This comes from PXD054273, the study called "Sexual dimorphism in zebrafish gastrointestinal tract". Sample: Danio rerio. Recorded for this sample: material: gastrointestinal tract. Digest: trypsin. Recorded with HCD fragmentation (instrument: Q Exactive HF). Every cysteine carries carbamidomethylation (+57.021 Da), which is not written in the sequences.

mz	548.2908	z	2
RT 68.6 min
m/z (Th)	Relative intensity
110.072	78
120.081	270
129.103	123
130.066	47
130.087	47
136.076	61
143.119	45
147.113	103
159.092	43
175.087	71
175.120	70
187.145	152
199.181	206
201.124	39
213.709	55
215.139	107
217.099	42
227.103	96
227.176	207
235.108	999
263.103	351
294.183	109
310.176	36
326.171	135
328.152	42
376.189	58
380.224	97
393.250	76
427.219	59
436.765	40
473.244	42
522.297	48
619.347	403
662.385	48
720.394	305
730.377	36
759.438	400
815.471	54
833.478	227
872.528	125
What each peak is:
235.108  a2
619.347  y5
263.103  b2
720.394  y6
120.081  imm. F
833.478  y7
187.145  internal LT-CO
326.171  internal PEV
129.103  y1-H2O
294.183  y2
215.139  internal LT
147.113  y1
227.103  internal PE
393.250  y3
427.219  internal TPEV
376.189  b3
815.471  y7-H2O
522.297  y4
130.087  y1-NH3
473.244  internal PEVF
328.152  internal TPE
310.176  y5 2+
Possible sequences:
1) DFLTPEVFK: near certain
Formula: C53H78N10O15; Bonds covered: 7 of 8; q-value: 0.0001; Organism: Danio rerio